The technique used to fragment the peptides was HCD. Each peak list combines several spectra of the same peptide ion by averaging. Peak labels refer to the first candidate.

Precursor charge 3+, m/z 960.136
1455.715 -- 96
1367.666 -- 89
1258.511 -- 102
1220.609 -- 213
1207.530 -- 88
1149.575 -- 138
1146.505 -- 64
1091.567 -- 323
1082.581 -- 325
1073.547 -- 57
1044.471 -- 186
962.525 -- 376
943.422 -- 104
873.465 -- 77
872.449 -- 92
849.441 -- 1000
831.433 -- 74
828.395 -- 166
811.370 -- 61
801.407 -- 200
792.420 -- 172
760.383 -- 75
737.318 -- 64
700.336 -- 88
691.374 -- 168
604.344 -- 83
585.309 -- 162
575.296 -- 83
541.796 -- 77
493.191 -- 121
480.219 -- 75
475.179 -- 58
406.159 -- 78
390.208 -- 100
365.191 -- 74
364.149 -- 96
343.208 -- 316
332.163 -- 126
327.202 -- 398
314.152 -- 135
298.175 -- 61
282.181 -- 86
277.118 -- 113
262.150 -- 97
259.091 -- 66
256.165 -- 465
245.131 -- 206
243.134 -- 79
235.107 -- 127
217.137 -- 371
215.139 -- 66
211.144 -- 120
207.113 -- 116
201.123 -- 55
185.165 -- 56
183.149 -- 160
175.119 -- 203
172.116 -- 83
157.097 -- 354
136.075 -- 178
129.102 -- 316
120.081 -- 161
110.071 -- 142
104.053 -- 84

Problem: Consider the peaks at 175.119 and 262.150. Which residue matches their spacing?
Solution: The residue matching the gap of 87.031 is serine (S), residue mass 87.032.

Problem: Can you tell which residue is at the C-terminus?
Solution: Arginine, R.

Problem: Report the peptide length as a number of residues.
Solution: Residues: 25.

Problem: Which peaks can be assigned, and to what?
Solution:
  849.441 y(8)
  962.525 y(9)
  1091.567 y(10)
  1220.609 y(11)
  175.119 y(1)
  792.420 y(7)
  691.374 y(6)
  120.081 immonium F
  493.191 int. SFEE
  390.208 y(3)
  262.150 y(2)
  364.149 int. SFE
  1367.666 y(12)
  104.053 immonium M
  604.344 y(5)
  243.134 b(2)
  406.159 int. FEE
  831.433 y(8)-H2O
  215.139 a(2)
  1073.547 y(10)-H2O

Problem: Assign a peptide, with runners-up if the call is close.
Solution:
* EIEGFGEVFRM[+15.9949]LSFEEIGTSTLQSR	very strong, 99%

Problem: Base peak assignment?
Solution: Peak m/z 849.441 -> y(8): the last 8 residues (GTSTLQSR), charge 1+.

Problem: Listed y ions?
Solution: y1, y2, y3, y5, y6, y7, y8, y9, y10, y11 and y12.